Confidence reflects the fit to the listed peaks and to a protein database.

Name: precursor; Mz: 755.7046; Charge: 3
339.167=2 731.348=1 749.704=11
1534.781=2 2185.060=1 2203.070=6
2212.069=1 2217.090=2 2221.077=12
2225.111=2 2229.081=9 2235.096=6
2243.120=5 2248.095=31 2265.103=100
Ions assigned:
| m/z | ion |
|---|---|
| 731.348 | b8 |
| 749.704 | parent-H2O³⁺ |
| 1534.781 | y13 |
| 2265.103 | parent |
Possible sequences:
1. TEAGATVTVKEDQVFSM(+15.99)NPPK [low]
Precursor neutral mass: 2264.092 Da

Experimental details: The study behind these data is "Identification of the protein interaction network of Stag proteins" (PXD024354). Sample organism: Homo sapiens. The study maps chromatin-bound STAG1 (SA1) interaction partners in HCT116 cells with and without acute auxin-induced RAD21 (cohesin) degradation. SA1 immunoprecipitations from untreated, auxin-treated, control siRNA and SA1 siRNA cells, plus IgG mock pulldowns, were compared by label-free quantification in three biological replicates. Sample conditions: strain: HCT116 RAD21-mAID-mClover OsTIR1; material: chromatin-bound protein immunoprecipitate. Enzyme: trypsin. Note that the instrument was Q Exactive. Fragment peaks have been charge-reduced to 1+ wherever their charge could be determined.